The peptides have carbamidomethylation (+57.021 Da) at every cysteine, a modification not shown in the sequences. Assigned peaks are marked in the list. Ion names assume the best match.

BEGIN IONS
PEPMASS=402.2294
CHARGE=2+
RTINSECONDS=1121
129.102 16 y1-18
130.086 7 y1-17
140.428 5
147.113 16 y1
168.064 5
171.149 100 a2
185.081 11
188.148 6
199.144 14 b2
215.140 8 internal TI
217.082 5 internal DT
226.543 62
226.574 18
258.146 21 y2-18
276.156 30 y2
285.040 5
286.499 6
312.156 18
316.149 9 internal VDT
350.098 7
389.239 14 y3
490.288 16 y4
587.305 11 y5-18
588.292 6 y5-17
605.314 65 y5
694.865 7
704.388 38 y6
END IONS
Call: VVDTIEK (0.99)
Modifications: none | Chemical formula: C35H62N8O13 | Error: +0.8 ppm | Bonds covered: 6 of 6 | Observed mass: 802.444 Da | Order taken from the database: none

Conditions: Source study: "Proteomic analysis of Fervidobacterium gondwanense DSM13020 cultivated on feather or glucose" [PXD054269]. Sample: Fervidobacterium gondwanense DSM 13020. Conditions of this sample: strain: DSM 13020; genome: CP126501. Proteins were proteolysed with trypsin. The instrument used was Orbitrap Exploris 480.